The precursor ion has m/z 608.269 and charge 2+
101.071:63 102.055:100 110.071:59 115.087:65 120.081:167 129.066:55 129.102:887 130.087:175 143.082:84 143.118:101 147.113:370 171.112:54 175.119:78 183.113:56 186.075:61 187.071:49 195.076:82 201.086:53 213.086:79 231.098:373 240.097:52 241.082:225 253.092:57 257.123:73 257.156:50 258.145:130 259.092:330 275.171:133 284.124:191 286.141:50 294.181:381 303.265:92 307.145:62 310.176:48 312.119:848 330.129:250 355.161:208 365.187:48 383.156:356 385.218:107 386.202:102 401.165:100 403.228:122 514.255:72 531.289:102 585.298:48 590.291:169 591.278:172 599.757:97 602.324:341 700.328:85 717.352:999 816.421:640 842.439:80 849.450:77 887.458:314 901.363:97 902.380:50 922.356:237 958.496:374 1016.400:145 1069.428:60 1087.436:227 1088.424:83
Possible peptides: {"KADGSC(cam)STDFK": 0.99}
Modifications: carbamidomethylation on C6; Protein match: Inositol-trisphosphate 3-kinase A (ITPKA, P23677); Protein positions: 337-347; Measured neutral mass: 1214.523 Da
Assignments: 120.081 Imm-F | 129.102 y1-H2O | 130.087 y1-NH3 | 147.113 y1 | 183.113 b2-NH3 | 294.181 y2 | 355.161 b4-NH3 | 599.757 precursor-NH3^2 | 922.356 b9 | 1016.400 y9 | 1069.428 b10 | 1087.436 y10
Further peaks fit a co-eluting peptide: EEAAVDAQQQK [z=2] - 259.092 b2 | 275.171 y2 | 330.129 b3 | 401.165 b4 | 403.228 y3 | 531.289 y4 | 602.324 y5 | 717.352 y6 | 816.421 y7 | 887.458 y8 | 958.496 y9

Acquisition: organism=Homo sapiens. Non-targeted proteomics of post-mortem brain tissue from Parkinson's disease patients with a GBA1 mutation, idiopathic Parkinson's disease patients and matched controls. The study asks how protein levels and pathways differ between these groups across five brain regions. Conditions of this sample: material: brain tissue; clinical group: idiopathic Parkinson's disease. Proteolytic enzyme: trypsin. The fragmentation method was HCD, and the measurements were made on Q Exactive HF.